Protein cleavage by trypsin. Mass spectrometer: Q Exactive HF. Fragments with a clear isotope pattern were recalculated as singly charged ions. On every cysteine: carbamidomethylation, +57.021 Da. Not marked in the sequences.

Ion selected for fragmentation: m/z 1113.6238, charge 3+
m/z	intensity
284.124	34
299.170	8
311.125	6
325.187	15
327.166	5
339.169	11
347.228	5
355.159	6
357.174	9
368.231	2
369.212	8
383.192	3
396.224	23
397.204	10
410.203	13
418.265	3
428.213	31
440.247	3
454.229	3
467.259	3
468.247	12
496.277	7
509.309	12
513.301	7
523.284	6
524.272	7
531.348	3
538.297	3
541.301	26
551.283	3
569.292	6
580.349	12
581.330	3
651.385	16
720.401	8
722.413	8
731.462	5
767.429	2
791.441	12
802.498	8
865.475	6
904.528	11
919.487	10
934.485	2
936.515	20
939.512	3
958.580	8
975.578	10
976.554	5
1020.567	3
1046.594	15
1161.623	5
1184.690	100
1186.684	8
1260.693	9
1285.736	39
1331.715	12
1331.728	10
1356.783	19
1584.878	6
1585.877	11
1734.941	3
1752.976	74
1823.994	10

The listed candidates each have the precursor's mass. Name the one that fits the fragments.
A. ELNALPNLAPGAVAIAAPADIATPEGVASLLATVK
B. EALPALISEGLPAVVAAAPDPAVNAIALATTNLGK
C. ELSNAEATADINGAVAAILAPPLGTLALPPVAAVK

Answer: A

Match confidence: 99%
Interpreted peaks:
internal PAD: 284.12
internal LNA: 299.17
internal LPN: 325.19
b3-H2O: 339.17
y3: 347.23
internal APAD: 355.16
b3: 357.17
internal PEGV: 383.19
internal NALP: 396.22
internal PADI: 397.20
b4-H2O: 410.20
y4: 418.27
b4: 428.21
internal PEGVA: 454.23
internal PADIA: 468.25
internal PGAVAI: 509.31
a5: 513.30
b5-H2O: 523.28
b5-NH3: 524.27
y5: 531.35
b5: 541.30
internal PADIAT: 569.29
y7: 731.46
y8: 802.50
b8: 865.48
b9-NH3: 919.49
b9: 936.52
y20-NH3(2+): 939.51
y10: 958.58
b12: 1161.62
y12: 1184.69
b13: 1260.69
y13: 1285.74
b14: 1331.73
y14: 1356.78
y16: 1584.88
y16 13C: 1585.88
y18-H2O: 1734.94
y18: 1752.98
y19: 1823.99